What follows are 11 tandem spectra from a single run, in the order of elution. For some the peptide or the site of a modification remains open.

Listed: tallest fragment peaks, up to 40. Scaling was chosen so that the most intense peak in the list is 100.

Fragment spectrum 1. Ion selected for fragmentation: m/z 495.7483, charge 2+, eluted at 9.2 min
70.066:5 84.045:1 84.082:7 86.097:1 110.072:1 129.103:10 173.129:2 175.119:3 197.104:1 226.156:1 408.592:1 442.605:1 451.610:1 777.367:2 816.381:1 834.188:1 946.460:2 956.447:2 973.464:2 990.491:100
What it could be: {"GRMNQGTAR": "probable"}
Mass error: -0.5 ppm; Bonds covered: 2 of 8; Species: Homo sapiens
Annotated peaks: parent 990.491, y1 175.119, y7 777.367, b2-NH3 197.104, imm(Q-NH3) 84.045, b8 816.381

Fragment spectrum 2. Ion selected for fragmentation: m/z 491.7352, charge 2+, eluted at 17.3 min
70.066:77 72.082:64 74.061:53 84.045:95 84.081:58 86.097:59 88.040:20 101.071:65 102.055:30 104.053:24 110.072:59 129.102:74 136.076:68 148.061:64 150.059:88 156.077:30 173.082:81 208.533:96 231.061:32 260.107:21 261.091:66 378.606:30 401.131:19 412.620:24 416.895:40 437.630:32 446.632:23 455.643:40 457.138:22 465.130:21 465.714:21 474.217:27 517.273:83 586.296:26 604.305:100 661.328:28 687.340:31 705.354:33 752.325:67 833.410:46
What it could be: {"SRTTASTQM": "confident"}
Mass error: +0.9 ppm; Bonds covered: 4 of 8
Annotated peaks: b6 604.305, imm(Q-NH3) 84.045, y1 150.059, b5 517.273, y2-NH3 261.091, imm(Q) 101.071, imm(T) 74.061, b8 833.410, b7 705.354, b7-H2O 687.340, b6-H2O 586.296, imm(M) 104.053, y2-H2O 260.107

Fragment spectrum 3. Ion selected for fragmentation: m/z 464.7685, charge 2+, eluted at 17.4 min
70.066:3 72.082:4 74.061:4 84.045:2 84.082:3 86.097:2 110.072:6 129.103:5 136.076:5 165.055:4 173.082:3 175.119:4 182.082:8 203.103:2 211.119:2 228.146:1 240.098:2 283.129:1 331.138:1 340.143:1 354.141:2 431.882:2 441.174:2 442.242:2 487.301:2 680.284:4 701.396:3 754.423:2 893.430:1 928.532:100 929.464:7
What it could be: {"ARVDAVAAR": "probable"}
Mass error: -2.8 ppm; Bonds covered: 3 of 8; Species: Homo sapiens
Annotated peaks: parent 928.532, y1 175.119, imm(V) 72.082, y7 701.396, y5 487.301, b2-NH3 211.119, b4 442.242, b8 754.423, b2 228.146

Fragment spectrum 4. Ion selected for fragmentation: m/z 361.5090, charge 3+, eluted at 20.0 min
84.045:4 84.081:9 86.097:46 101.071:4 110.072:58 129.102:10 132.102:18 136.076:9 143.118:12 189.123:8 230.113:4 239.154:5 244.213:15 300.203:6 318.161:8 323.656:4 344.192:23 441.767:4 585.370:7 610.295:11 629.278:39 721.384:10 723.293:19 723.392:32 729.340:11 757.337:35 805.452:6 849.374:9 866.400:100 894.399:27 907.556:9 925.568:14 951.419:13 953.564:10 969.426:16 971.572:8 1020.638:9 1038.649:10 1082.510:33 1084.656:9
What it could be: {"HRYGDQHGL": "confident"}
Mass error: -0.2 ppm; Bonds covered: 4 of 8; Species: Homo sapiens
Annotated peaks: a7 866.400, imm(H) 110.072, imm(L/I) 86.097, b5 629.278, b6 757.337, parent 1082.510, b7 894.399, y1 132.102, b8 951.419, a6 729.340, imm(Y) 136.076, y2 189.123, imm(Q-NH3) 84.045, imm(Q) 101.071

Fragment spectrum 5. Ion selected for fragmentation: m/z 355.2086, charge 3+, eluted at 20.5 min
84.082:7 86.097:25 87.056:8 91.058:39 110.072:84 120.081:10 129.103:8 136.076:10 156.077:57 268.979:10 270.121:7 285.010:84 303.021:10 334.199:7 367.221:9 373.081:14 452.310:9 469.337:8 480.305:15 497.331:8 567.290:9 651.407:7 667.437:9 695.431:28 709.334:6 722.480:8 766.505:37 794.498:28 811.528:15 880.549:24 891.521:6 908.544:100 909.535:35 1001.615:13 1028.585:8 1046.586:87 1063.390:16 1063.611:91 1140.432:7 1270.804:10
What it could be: {"RRAIPTVNH": "confident"}
Mass error: -0.6 ppm; Bonds covered: 4 of 8; Species: Homo sapiens
Annotated peaks: b8 908.544, parent 1063.611, imm(H) 110.072, y1 156.077, a7 766.505, b6 695.431, b7 794.498, imm(L/I) 86.097, a8 880.549, b4-NH3 480.305, b3-NH3 367.221, y5 567.290, a6 667.437, a4 469.337, b4 497.331, imm(N) 87.056, y2 270.121, b8-NH3 891.521

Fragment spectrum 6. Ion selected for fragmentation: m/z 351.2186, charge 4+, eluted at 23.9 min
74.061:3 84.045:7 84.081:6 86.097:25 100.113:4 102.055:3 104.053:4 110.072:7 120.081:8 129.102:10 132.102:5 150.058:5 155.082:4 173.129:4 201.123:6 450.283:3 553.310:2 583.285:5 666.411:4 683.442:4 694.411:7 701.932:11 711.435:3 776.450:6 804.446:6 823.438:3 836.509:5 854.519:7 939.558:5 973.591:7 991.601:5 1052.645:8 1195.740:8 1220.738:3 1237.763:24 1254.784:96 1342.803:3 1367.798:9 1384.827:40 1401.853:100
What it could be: {"RRIREIQKRF": "possible"}
Annotated peaks: parent 1401.853, imm(L/I) 86.097, imm(F) 120.081, imm(E-H2O) 84.045, b5-NH3 694.411, imm(K-NH3) 84.081, a5 683.442, y3 450.283, b5 711.435, imm(E) 102.055

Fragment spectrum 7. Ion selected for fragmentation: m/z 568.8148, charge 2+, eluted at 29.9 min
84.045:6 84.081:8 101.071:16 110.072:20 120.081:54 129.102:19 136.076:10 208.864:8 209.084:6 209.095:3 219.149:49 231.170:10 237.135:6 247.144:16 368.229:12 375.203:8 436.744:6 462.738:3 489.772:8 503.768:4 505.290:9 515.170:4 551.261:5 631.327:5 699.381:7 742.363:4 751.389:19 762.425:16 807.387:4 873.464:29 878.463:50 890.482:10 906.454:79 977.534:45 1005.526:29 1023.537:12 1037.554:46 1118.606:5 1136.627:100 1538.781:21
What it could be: {"VFQEKHHVI": "confident"}
Mass error: +1.1 ppm; Bonds covered: 7 of 8; Species: Homo sapiens
Annotated peaks: parent 1136.627, b7 906.454, imm(F) 120.081, a7 878.463, a2 219.149, y8 1037.554, a8 977.534, b8 1005.526, y7-NH3 873.464, imm(H) 110.072, b6-H2O 751.389, y6 762.425, b2 247.144, imm(Q) 101.071, y3 368.229, y7 890.482, y2 231.170, y4 505.290, imm(K-NH3) 84.081, b3 375.203, imm(E-H2O) 84.045, y7-H2O++ 436.744, internal HV 237.135

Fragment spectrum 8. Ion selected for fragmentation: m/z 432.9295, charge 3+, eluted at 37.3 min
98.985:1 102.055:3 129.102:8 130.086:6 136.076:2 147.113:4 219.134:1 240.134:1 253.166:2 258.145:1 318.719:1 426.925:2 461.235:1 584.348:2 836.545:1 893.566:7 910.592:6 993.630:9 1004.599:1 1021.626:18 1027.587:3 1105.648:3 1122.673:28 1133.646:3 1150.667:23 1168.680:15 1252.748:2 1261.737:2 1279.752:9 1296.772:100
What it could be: {"IRIPRTVGQEK": "confident"}
Mass error: -0.5 ppm; Bonds covered: 6 of 10; Species: Homo sapiens
Annotated peaks: parent 1296.772, a10 1122.673, b10 1150.667, b9 1021.626, a9 993.630, y1-H2O 129.102, b8 893.566, y1-NH3 130.086, y1 147.113, b10-NH3 1133.646, imm(E) 102.055, y9 1027.587, b2-NH3 253.166, parent-H2O+++ 426.925, y4 461.235, y2-H2O 258.145, b9-NH3 1004.599, b5++ 318.719, b7 836.545

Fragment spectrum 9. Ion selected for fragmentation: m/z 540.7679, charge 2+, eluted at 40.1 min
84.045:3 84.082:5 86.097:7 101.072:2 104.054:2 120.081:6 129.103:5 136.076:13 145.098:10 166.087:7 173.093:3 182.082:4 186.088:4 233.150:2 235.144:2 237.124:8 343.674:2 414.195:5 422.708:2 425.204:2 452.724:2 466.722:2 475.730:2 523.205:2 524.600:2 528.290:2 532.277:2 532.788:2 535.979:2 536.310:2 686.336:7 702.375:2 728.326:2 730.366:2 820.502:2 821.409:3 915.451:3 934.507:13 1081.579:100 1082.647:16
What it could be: {"KRQDMANAF": "probable"}
Mass error: +2.8 ppm; Bonds covered: 4 of 8; Species: Homo sapiens
Annotated peaks: y2 237.124, y1 166.087, imm(F) 120.081, imm(K-NH3) 84.082, b7-NH3++ 414.195, b8 915.451, imm(Q-NH3) 84.045, b6 730.366, b7++ 422.708, imm(Q) 101.072, imm(M) 104.054, a6 702.375, b4 528.290

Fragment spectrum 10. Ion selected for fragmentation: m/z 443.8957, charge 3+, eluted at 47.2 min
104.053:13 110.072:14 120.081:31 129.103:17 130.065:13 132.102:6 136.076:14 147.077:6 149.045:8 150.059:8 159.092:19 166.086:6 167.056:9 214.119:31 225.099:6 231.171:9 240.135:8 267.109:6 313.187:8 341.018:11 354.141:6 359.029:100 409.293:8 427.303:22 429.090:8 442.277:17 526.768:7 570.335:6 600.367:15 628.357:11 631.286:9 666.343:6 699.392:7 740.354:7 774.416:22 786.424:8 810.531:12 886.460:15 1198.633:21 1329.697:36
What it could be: {"ARLTWASHEKM": "confident"}
Mass error: -0.5 ppm; Bonds covered: 6 of 10; Species: Homo sapiens
Annotated peaks: imm(W) 159.092, b4 442.277, imm(H) 110.072, imm(M) 104.053, b5 628.357, y5 631.286, b7 786.424, y1 150.059, b6 699.392, b9++ 526.768

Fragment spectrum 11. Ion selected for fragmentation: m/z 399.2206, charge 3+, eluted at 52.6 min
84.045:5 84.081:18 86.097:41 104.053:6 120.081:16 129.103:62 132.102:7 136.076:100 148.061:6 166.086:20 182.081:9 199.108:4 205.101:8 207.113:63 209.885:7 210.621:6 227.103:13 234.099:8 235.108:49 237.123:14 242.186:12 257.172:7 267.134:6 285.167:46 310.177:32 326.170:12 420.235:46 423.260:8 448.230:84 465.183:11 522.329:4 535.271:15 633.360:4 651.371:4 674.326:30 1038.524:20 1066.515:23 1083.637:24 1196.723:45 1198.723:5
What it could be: {"RQYPEVIKY": "confident"}
Mass error: +0.2 ppm; Bonds covered: 7 of 8; Species: Homo sapiens
Annotated peaks: imm(Y) 136.076, b3 448.230, a3 420.235, b2 285.167, imm(L/I) 86.097, y2 310.177, b5 674.326, imm(K-NH3) 84.081, internal PE 227.103, internal IK 242.186, internal PEV 326.170, y1 182.081, y3 423.260, a2 257.172, imm(E-H2O) 84.045, y5 651.371, internal PE-CO 199.108, y4 522.329, y5-H2O 633.360

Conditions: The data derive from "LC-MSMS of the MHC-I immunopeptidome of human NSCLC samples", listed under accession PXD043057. Sampled organism(s): Homo sapiens. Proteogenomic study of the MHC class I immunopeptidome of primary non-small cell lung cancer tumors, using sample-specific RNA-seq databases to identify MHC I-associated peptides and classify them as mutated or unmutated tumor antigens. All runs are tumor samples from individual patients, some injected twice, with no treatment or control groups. Sample details: material: lung tumor tissue; clinical group: non-small cell lung carcinoma; extract: MHC class I immunoprecipitation (W6/32), eluted peptides. No protease digestion was performed before the peptides were measured. Instrument | orbitrap.